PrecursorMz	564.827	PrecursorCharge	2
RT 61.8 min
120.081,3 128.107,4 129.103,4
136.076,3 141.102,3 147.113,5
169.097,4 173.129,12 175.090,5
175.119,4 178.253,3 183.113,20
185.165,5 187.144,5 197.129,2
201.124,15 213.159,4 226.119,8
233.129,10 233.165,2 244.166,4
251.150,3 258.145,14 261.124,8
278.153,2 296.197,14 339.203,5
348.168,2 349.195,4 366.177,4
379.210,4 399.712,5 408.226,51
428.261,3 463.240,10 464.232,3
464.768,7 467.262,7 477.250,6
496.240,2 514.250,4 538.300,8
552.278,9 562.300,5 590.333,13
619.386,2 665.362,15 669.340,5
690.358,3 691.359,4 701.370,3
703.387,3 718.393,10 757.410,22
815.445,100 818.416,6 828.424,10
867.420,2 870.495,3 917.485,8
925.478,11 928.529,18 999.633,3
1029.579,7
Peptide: VTLPQLQAMK - firm, 99%
Calculated mass: 1127.6373 Da
Share of listed intensity explained: 61%
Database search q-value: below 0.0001
Labelled peaks:
| m/z | ion |
|---|---|
| 129.103 | y1-H2O |
| 147.113 | y1 |
| 173.129 | a2 |
| 183.113 | b2-H2O |
| 201.124 | b2 |
| 226.119 | internal-PQ |
| 261.124 | y2-NH3 |
| 278.153 | y2 |
| 296.197 | b3-H2O |
| 339.203 | internal-LPQ |
| 349.195 | y3 |
| 399.712 | y7-NH3 2+ |
| 408.226 | y7 2+ |
| 464.768 | y8 2+ |
| 467.262 | internal-PQLQ |
| 477.250 | y4 |
| 538.300 | internal-PQLQA |
| 590.333 | y5 |
| 669.340 | internal-PQLQAM |
| 701.370 | y6-NH3 |
| 718.393 | y6 |
| 815.445 | y7 |
| 928.529 | y8 |
| 1029.579 | y9 |
Likely also present: MAPYIFTER (2+, m/z 564.28): y1 175.119, y4 552.278, y5 665.362, y6 828.424, y7 925.478

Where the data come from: The sample was obtained from Moorella thermoacetica ATCC 39073. Experimental condition: strain: ATCC 39073. enzyme=trypsin. Spectra were recorded on Orbitrap Fusion Lumos using HCD fragmentation.